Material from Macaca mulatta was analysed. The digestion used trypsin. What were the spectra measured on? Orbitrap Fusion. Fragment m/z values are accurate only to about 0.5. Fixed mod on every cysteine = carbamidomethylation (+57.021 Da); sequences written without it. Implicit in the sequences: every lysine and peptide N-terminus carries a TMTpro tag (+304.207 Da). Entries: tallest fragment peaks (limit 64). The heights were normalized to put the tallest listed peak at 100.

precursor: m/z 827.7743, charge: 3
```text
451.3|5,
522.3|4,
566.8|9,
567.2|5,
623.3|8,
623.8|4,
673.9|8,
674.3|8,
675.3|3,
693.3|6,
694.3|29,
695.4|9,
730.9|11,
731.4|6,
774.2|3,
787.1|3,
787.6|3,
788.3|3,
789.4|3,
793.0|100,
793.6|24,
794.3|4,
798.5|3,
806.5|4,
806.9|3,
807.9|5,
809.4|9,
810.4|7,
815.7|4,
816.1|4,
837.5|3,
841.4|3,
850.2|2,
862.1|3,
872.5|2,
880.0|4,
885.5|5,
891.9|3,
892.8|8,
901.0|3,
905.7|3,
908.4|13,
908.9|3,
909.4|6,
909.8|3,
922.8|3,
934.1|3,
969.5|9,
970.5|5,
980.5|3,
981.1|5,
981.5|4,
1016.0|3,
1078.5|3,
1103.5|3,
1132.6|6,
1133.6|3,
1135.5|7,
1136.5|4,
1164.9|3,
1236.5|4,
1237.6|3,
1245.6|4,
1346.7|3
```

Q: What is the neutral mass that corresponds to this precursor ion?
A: 2480.301 Da. Working: subtract the proton mass 1.00728 from the m/z, then multiply by 3.

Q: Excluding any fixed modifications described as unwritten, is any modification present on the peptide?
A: No, there is none to report.

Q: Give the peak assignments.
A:
  694.3 y6
  908.4 y8
  730.9 b10++
  969.5 b5
  566.8 b6++
  695.4 y6 M+1
  809.4 y7
  623.3 b7++
  1135.5 y11
  1132.6 b6
  970.5 b5 M+1
  1236.5 y12
  1136.5 y11 M+1
  1245.6 b7
  1237.6 y12 M+1
  1078.5 y10
  1133.6 b6 M+1
  1346.7 b8
  841.4 b4

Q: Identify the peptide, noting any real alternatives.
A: FLEFQYLTGGLVDPEVHGR
Reliability: 0.99

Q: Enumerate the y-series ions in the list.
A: y6, y7, y8, y10, y11 and y12.